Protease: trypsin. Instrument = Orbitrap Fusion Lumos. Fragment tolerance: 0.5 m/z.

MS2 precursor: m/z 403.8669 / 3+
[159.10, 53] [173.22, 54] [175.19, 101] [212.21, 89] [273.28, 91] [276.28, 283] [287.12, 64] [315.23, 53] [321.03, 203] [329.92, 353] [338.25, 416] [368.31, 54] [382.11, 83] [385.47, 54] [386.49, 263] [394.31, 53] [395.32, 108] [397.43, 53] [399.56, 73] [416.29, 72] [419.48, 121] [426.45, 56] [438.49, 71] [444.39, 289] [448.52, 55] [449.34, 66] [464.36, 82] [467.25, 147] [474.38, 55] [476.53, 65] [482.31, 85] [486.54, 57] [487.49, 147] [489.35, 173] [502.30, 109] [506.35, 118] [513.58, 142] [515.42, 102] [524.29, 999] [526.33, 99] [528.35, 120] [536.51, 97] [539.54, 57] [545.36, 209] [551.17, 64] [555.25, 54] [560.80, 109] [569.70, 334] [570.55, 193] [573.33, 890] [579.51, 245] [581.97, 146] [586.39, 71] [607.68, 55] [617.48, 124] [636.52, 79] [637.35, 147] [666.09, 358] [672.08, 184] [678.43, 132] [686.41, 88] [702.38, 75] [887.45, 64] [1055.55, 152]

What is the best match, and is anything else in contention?
ASREEIGEYR, 99%

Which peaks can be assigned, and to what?
b2 159.10 | y1 175.19 | b3 315.23 | y2 338.25 | a4 416.29 | b4 444.39 | y7^2 448.52 | y3-H2O 449.34 | y3 467.25 | y4-H2O 506.35 | y4 524.29 | y8^2 526.33 | b5-H2O 555.25 | y9-H2O^2 560.80 | y9^2 569.70 | b5 573.33 | y5 637.35 | b6 686.41